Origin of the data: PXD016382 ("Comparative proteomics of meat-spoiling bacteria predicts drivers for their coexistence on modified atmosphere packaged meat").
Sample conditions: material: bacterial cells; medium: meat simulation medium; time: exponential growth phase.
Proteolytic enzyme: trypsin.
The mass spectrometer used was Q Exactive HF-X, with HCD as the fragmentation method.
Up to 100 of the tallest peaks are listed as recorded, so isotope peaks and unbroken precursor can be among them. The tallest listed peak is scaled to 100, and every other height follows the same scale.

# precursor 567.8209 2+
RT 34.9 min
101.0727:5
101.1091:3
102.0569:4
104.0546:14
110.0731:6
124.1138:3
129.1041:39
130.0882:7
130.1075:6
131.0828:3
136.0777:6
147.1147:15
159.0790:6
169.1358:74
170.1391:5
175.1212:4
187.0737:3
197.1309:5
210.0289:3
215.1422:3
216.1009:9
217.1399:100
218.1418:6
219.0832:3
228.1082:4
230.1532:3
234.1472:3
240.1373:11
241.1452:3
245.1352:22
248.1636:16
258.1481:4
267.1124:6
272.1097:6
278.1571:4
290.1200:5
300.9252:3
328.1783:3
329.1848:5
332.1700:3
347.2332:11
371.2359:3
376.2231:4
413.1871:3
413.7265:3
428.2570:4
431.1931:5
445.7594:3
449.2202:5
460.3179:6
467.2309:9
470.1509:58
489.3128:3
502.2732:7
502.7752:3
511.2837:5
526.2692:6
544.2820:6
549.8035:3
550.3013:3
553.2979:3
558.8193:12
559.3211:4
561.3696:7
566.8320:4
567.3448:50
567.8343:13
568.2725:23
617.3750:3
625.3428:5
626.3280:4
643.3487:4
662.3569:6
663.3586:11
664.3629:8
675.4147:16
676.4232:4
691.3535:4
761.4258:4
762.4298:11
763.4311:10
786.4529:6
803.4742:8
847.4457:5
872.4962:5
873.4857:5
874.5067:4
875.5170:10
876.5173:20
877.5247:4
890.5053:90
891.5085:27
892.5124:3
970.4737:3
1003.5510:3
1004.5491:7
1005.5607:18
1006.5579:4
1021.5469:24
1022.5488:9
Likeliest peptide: IMSQNTLVTK 99%
Mods: none
Molecular formula: C48H87N13O16S
Calculated monoisotopic mass: 1133.6114 Da
Mass error: +13.9 ppm
Explained intensity: 48%
Bond coverage: 9 of 9
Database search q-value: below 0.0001
Source protein: Oxidoreductase (CKN69_08135, A0A7Z8CZ68)
Residues: 215-224
Protein's organism: Carnobacterium divergens
Neutral mass: 1133.627 Da
Stretches of unproven order: none
Annotation: 147.1147 y(1); 248.1636 y(2); 347.2332 y(3); 460.3179 y(4); 561.3696 y(5); 675.4147 y(6); 803.4742 y(7); 890.5053 y(8); 445.7594 y(8)(2+); 1021.5469 y(9); 511.2837 y(9)(2+); 245.1352 b(2); 332.1700 b(3); 129.1041 y(1)-H2O; 130.0882 y(1)-NH3; 230.1532 y(2)-H2O; 786.4529 y(7)-NH3; 872.4962 y(8)-H2O; 873.4857 y(8)-NH3; 502.2732 y(9)-H2O(2+); 217.1399 a(2); 558.8193 p-H2O(2+); 329.1848 internal NTL; 428.2570 internal NTLV; 431.1931 internal SQNT; 101.0727 imm. Q; 101.1091 imm. K; 104.0546 imm. M; 130.1075 y(1)-H2O iso1; 218.1418 a(2) iso1; 502.7752 y(9)-H2O(2+) iso1; 559.3211 p-H2O(2+) iso1; 676.4232 y(6) iso1; 891.5085 y(8) iso1; 892.5124 y(8) iso2; 1022.5488 y(9) iso1
Apparently also in the isolation window: KEIVSELASR/2 at m/z 566.33, with 175.1212 y(1); 258.1481 b(2); 371.2359 b(3); 662.3569 y(6); 761.4258 y(7); 874.5067 y(8); 1003.5510 y(9)